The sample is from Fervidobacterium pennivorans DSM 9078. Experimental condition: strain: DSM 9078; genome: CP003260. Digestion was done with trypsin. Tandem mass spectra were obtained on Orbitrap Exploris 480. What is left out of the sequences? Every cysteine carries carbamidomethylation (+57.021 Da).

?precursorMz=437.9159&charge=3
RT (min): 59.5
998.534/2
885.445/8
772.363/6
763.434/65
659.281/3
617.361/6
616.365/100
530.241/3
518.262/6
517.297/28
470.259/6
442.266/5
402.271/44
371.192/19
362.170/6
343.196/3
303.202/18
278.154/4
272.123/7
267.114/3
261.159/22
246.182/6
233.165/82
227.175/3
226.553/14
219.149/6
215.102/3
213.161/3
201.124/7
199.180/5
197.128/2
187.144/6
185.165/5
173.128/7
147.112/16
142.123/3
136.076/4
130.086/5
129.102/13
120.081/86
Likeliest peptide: LTVILIEHDMK (prob. 90%)
Modified residues: none
Molecular formula: C59H102N14O17S
Theoretical neutral mass: 1310.7268 Da
Precursor mass error: -0.7 ppm
Bond coverage: 7 of 10
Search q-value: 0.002
Taxon: Fervidobacterium pennivorans
Precursor neutral mass: 1310.726 Da
Order not fixed by the main ion series: L1-V3, H8-D9
Ions assigned:
998.534/2 [y8]
885.445/8 [y7]
772.363/6 [y6]
763.434/65 [?]
659.281/3 [y5]
617.361/6 [?]
616.365/100 [?]
530.241/3 [y4]
518.262/6 [?]
517.297/28 [?]
470.259/6 [?]
442.266/5 [?]
402.271/44 [?]
371.192/19 [?]
362.170/6 [?]
343.196/3 [?]
303.202/18 [?]
278.154/4 [y2]
272.123/7 [?]
267.114/3 [?]
261.159/22 [?]
246.182/6 [?]
233.165/82 [?]
227.175/3 [?]
226.553/14 [?]
219.149/6 [?]
215.102/3 [?]
213.161/3 [?]
201.124/7 [?]
199.180/5 [?]
197.128/2 [b2-H2O]
187.144/6 [a2]
185.165/5 [?]
173.128/7 [?]
147.112/16 [y1]
142.123/3 [?]
136.076/4 [?]
130.086/5 [y1-NH3]
129.102/13 [y1-H2O]
120.081/86 [?]
Apparently also in the isolation window: LFVDVGVK/2 at m/z 438.76, with 246.182 is y2, 261.159 is b2, 303.202 is y3, 402.271 is y4, 517.297 is y5, 616.365 is y6, 763.434 is y7